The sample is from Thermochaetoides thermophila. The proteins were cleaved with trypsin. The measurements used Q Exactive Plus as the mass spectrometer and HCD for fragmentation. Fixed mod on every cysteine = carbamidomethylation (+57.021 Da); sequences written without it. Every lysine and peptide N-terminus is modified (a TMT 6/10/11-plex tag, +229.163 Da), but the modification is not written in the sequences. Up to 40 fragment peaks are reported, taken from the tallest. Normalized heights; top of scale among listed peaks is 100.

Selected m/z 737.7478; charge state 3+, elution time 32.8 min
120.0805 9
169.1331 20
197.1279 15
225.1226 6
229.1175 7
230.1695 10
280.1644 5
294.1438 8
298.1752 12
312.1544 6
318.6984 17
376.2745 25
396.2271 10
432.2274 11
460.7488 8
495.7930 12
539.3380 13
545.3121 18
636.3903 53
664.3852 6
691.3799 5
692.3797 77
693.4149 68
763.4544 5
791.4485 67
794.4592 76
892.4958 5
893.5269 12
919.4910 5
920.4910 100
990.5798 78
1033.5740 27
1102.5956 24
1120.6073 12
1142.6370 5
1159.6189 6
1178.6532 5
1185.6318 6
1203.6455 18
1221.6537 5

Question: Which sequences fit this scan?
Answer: SDLFVELSTPVTGPYK (0.99)

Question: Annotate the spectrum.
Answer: 120.0805 immonium F; 169.1331 int. PV-CO; 197.1279 int. PV; 229.1175 int. DL; 230.1695 tag ion; 280.1644 int. TPV-H2O; 298.1752 int. TPV; 318.6984 y3++; 376.2745 y1; 432.2274 b2; 495.7930 y7++; 539.3380 y2; 545.3121 b3; 636.3903 y3; 664.3852 a4; 692.3797 b4; 693.4149 y4; 763.4544 a5; 791.4485 b5; 794.4592 y5; 892.4958 a6; 893.5269 y6; 920.4910 b6; 990.5798 y7; 1033.5740 b7; 1102.5956 b8-H2O; 1120.6073 b8; 1178.6532 y9; 1203.6455 b9-H2O; 1221.6537 b9

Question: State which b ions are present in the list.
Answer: b2, b3, b4, b5, b6, b7, b8 and b9.

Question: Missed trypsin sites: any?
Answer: None were missed.

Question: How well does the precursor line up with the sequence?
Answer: The calculated value is m/z 737.7486, and the resulting error is -1.1 ppm.

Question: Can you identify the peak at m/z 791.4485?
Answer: The ion b5 accounts for m/z 791.4485: the first 5 residues (SDLFV), charge 1+.